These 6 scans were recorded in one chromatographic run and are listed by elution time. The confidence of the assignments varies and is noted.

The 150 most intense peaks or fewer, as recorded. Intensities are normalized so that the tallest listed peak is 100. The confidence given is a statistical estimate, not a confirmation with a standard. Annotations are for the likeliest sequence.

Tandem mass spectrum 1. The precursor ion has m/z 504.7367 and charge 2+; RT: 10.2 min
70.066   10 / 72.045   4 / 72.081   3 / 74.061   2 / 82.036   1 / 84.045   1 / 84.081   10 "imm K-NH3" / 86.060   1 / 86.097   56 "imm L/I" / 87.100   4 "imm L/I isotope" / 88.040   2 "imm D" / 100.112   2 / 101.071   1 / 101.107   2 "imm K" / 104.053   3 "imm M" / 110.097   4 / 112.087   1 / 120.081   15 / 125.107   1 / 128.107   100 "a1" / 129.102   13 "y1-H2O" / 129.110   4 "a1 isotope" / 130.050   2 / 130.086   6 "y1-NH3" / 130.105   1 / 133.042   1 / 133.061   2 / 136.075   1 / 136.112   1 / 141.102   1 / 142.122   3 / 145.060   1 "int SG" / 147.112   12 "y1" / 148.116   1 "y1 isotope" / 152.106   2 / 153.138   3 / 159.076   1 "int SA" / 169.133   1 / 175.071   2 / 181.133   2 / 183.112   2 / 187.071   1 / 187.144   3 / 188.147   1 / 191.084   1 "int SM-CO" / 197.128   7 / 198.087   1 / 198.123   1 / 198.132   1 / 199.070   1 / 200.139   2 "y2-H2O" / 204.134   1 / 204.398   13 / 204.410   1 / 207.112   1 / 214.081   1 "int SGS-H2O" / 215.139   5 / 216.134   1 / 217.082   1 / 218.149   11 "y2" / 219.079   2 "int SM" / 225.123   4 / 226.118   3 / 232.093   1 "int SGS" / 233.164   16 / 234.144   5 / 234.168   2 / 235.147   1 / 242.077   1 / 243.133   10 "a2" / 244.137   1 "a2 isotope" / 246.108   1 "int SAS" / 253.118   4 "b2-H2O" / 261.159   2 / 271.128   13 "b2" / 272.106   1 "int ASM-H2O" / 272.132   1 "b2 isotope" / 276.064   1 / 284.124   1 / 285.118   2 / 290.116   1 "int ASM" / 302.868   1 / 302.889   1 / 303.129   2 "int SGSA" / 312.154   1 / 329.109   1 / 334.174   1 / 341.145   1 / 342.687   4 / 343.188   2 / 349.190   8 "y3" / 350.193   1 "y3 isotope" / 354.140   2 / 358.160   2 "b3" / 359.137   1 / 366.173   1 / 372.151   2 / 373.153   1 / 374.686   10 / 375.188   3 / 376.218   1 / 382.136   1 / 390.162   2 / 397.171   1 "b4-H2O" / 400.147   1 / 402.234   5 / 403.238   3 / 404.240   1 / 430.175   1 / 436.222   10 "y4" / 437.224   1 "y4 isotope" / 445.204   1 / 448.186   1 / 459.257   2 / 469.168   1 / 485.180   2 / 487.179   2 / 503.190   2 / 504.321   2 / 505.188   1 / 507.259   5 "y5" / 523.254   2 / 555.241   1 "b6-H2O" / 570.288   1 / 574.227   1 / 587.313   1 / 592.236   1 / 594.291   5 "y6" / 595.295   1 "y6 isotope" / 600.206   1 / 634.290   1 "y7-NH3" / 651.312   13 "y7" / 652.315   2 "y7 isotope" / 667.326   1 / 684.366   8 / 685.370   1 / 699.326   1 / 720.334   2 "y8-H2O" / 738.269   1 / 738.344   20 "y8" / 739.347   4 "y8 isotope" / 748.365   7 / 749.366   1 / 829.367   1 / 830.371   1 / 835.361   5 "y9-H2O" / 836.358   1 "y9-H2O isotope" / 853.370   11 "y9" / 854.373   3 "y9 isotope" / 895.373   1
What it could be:
#1 [Acetyl]-LDSGSASMAK, probable
Formula: C40H69N11O17S
Explained intensity: 60%
Order not fixed by the main ion series: none

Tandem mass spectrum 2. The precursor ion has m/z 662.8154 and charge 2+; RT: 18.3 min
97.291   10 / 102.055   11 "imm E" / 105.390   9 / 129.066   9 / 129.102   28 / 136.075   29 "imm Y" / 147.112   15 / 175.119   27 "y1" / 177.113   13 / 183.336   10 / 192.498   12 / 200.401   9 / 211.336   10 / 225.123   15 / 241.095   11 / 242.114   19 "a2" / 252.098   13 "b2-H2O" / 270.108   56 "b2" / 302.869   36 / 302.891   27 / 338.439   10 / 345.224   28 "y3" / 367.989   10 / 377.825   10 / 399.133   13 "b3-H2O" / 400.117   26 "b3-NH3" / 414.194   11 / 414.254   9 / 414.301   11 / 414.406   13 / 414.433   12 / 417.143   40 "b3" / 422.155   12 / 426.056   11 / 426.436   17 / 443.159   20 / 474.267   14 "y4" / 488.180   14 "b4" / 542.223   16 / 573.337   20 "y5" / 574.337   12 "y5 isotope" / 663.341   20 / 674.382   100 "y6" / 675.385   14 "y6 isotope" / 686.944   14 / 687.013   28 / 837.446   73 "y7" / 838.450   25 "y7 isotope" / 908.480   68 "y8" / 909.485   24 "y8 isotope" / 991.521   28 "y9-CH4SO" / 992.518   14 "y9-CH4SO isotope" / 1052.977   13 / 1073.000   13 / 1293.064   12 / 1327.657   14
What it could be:
#1 [Delta:H(2)C(2)]-ENM[Oxidation]AYTVEGIR, probable
Explained intensity: 58%
Order not fixed by the main ion series: E1-N2, G9-I10

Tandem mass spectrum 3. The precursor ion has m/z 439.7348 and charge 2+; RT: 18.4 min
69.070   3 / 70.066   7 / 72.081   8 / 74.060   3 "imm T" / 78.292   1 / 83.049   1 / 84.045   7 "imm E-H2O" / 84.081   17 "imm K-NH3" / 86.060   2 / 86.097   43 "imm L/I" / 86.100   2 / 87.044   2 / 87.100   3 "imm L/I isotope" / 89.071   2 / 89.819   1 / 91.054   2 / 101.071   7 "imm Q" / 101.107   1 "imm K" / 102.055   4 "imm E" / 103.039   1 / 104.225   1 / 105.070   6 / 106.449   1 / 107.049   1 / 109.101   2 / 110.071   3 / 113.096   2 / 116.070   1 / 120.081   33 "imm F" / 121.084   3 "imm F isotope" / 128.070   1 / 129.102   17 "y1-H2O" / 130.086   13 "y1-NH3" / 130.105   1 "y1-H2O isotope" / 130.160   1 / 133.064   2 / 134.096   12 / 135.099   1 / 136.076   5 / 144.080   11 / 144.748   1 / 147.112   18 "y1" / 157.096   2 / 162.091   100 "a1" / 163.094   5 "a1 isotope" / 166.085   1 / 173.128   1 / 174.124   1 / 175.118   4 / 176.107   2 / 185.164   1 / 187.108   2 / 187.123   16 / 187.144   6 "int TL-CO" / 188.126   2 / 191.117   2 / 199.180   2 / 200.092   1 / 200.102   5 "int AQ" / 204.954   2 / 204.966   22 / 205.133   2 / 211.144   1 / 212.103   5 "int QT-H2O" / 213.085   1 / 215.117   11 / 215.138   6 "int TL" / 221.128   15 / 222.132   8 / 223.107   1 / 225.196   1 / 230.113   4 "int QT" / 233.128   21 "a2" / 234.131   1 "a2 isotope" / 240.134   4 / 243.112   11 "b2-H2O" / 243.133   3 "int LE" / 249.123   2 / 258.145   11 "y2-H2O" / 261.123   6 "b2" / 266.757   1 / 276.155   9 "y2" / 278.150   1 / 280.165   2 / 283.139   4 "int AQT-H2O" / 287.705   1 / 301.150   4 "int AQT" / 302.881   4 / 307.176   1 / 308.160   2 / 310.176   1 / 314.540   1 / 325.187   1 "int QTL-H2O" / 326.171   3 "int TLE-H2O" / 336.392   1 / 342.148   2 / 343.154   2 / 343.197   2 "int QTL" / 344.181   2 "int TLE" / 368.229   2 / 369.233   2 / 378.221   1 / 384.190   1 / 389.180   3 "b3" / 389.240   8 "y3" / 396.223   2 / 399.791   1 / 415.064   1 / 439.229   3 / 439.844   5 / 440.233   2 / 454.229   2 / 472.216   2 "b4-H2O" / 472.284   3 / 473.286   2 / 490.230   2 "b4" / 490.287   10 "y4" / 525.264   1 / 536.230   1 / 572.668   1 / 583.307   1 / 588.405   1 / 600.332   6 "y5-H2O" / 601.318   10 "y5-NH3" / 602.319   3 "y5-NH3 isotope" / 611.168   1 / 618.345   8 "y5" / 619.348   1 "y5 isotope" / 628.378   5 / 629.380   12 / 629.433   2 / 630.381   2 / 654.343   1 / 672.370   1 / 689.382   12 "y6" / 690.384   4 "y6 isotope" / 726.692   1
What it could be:
#1 [Acetyl]-FAQTLEK, probable
Formula: C40H63N9O13
Explained intensity: 63%
Order not fixed by the main ion series: none

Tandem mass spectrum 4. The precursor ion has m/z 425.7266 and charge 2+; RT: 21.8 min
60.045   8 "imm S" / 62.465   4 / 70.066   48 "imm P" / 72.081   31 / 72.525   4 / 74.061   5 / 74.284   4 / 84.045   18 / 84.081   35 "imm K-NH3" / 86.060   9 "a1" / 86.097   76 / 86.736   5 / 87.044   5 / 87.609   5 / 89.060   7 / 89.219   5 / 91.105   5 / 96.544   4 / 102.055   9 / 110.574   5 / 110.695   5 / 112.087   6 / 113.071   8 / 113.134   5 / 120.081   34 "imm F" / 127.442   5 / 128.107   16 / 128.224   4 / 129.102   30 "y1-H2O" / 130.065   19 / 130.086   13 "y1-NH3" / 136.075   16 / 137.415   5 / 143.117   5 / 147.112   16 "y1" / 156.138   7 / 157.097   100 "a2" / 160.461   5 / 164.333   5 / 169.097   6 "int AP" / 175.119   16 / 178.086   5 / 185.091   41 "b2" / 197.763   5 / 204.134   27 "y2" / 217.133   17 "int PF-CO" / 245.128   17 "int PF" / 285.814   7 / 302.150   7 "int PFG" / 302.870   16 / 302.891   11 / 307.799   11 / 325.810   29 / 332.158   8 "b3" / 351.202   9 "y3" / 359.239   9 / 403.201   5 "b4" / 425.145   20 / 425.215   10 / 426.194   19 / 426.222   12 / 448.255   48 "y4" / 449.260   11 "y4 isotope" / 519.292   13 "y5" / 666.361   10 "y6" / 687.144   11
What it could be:
#1 [Delta:H(2)C(2)]-SAFAPFGK, likely

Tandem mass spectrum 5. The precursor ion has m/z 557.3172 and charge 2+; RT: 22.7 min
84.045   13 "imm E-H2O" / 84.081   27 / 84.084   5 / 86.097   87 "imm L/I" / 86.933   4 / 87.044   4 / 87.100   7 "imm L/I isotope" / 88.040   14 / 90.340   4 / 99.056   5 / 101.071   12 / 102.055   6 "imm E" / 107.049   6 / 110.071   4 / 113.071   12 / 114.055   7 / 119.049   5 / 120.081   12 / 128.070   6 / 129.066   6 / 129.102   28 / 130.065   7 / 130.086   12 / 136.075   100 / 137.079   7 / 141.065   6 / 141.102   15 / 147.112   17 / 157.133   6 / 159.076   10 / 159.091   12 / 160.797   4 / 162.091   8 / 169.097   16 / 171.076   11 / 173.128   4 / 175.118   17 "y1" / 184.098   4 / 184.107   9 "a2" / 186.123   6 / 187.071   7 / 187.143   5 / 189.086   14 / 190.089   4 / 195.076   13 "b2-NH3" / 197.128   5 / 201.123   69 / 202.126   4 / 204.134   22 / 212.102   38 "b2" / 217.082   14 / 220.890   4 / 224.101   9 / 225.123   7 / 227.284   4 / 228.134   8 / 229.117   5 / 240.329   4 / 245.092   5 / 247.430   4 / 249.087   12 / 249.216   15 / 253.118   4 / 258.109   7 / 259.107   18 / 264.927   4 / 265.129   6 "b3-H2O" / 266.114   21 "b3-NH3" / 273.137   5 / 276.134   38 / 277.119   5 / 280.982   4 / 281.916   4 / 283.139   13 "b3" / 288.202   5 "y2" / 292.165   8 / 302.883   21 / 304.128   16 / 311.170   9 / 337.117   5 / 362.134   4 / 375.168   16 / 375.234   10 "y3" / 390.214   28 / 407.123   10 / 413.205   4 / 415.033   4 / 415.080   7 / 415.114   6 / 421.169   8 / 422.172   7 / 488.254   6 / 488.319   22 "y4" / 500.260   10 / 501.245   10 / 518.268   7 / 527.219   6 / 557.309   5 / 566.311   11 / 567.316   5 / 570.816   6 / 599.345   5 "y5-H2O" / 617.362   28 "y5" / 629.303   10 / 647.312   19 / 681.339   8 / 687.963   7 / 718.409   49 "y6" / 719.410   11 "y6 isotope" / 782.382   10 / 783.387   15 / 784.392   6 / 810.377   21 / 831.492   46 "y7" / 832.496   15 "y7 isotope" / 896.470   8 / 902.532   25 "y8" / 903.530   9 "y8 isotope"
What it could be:
#1 NPALTELSLR, confident
Formula: C48H84N14O16
Explained intensity: 30%
Peptide ends: one end was not made by the enzyme
Order not fixed by the main ion series: N1-P2

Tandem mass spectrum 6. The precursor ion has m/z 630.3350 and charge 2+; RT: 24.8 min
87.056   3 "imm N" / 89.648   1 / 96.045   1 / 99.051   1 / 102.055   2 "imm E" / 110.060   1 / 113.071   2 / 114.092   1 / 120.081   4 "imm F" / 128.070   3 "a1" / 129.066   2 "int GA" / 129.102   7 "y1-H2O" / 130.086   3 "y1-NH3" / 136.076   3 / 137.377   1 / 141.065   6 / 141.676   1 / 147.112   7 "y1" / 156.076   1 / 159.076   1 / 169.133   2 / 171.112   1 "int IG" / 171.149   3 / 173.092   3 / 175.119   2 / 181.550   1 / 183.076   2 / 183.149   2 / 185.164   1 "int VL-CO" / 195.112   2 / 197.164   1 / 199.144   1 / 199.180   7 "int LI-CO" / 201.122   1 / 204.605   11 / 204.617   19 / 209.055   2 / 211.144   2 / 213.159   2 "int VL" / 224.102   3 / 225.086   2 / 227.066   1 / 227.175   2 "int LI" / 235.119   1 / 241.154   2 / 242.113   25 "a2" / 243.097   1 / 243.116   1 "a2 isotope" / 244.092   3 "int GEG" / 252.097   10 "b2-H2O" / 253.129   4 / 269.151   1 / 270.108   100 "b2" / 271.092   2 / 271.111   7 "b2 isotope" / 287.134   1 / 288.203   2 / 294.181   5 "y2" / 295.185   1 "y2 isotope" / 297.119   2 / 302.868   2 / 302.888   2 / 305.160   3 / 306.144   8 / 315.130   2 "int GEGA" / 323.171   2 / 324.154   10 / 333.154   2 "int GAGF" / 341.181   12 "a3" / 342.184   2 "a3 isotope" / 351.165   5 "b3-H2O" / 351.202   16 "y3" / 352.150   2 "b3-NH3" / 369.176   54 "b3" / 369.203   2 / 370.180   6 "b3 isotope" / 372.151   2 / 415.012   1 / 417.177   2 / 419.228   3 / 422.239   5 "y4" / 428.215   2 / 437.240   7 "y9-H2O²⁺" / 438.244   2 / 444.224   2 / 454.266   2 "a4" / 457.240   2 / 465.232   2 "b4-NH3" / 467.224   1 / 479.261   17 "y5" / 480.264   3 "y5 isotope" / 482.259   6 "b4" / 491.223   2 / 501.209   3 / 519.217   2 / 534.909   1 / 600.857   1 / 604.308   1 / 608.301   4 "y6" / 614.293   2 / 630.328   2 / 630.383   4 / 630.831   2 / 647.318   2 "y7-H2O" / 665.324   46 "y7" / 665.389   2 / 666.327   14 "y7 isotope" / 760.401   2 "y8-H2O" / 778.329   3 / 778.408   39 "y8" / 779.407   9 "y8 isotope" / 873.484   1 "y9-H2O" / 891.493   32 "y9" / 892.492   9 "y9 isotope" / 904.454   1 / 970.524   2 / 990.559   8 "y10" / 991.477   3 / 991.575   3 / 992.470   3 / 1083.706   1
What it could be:
#1 [Delta:H(2)C(2)]-ENVLIGEGAGFK, probable
Explained intensity: 74%
Order not fixed by the main ion series: E1-N2

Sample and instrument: Source species: Mus musculus. Protease for the digest: trypsin. Instrument: Q Exactive; fragmentation: HCD.